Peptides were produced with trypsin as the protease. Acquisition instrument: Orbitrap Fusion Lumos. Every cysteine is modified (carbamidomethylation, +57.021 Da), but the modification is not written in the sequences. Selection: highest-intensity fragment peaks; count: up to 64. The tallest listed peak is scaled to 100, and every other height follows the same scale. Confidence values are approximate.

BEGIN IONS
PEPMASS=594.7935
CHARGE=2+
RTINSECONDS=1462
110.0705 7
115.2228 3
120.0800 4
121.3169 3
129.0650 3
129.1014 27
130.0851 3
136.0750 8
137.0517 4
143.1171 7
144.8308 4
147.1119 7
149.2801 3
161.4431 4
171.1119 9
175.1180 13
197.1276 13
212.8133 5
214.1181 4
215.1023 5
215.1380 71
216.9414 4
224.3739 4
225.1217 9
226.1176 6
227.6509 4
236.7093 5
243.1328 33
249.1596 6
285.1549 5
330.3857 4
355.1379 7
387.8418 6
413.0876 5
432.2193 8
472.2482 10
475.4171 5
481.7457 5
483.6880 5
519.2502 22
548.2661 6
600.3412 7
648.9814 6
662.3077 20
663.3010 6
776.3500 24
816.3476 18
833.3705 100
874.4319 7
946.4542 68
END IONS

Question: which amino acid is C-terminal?
The residue is arginine (R).

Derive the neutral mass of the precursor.
A neutral mass of 1187.572 Da follows from (m/z − 1.00728) × 2.

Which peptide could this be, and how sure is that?
EIIGNE[Methyl]SQER
ID confidence: probable
Other contenders: none found

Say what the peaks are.
143.1171 internal-IG-CO
171.1119 internal-IG
175.1180 y1+
215.1380 a2+
225.1217 b2-H2O+
243.1328 b2+
285.1549 internal-IGN
432.2193 y3+
519.2502 y4+
662.3077 y5+
776.3500 y6+
816.3476 y7-NH3+
833.3705 y7+
946.4542 y8+

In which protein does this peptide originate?
Phosphoribosylformylglycinamidine synthase (purL, A5FAQ1), residues 487 to 496.

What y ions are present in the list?
y1, y3, y4, y5, y6, y7 and y8.

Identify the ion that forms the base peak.
m/z 833.3705 is y7+: the last 7 residues (GNESQER), charge 1+.

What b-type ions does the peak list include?
b2.